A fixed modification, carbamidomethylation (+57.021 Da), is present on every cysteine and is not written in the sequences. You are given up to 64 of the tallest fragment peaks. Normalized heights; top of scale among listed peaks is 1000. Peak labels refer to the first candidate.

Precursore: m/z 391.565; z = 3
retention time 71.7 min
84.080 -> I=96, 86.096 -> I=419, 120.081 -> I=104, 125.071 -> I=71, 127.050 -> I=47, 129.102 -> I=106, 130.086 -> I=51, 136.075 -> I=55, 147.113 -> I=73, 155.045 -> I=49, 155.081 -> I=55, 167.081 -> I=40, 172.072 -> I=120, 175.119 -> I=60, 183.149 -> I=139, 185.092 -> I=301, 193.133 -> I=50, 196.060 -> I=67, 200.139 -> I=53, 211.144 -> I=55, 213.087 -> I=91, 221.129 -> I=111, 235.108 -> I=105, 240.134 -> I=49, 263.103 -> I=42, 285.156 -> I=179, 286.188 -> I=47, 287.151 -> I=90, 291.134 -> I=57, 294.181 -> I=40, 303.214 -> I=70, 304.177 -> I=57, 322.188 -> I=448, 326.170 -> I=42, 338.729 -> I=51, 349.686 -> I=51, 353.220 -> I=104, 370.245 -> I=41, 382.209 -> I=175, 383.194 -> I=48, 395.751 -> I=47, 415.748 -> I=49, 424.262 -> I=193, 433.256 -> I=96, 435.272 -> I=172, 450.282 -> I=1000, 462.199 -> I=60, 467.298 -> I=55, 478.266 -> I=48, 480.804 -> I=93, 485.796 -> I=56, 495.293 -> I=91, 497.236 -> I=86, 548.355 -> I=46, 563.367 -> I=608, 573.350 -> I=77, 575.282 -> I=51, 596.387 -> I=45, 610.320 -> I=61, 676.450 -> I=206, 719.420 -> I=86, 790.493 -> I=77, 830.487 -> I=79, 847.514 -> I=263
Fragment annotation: y1 at 147.113 | y2 at 303.214 | y3 at 450.282 | y4 at 563.367 | y5 at 676.450 | y5²⁺ at 338.729 | y6 at 790.493 | y6²⁺ at 395.751 | y7 at 847.514 | y7²⁺ at 424.262 | y8²⁺ at 480.804 | y9³⁺ at 353.220 | b2 at 213.087 | b3 at 326.170 | b4 at 383.194 | b5 at 497.236 | b6 at 610.320 | y1-H2O at 129.102 | y1-NH3 at 130.086 | y2-NH3 at 286.188 | y3-NH3 at 433.256 | y7-NH3 at 830.487 | y7-NH3²⁺ at 415.748 | a2 at 185.092 | int. GN at 172.072 | int. PL-CO at 183.149 | int. PL at 211.144 | int. LGN at 285.156 | int. FR at 304.177 | int. PLGN at 382.209 | int. PLGNL at 495.293 | immonium K-NH3 at 84.080 | immonium L/I at 86.096 | immonium F at 120.081
Sequences that fit:
1) DPLGNLIFRK (0.99)
Mods: none | Chemical formula: C54H89N15O14 | Monoisotopic mass: 1171.6713 Da | Matched intensity: 70% | From protein: HNH nuclease domain-containing protein (KIW84_041654, A0A9D5ALM9) | Species: Pisum sativum | Measured neutral mass: 1171.673 Da | Stretches of unproven order: none

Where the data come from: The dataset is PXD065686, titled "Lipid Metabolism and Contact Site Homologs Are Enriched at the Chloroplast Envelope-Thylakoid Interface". Taxonomy: Lathyrus oleraceus. Sample conditions: material: chloroplast membrane fraction; extract: sucrose gradient membrane fraction, in-gel tryptic digest. Enzyme: trypsin. The spectra were recorded on Orbitrap Eclipse.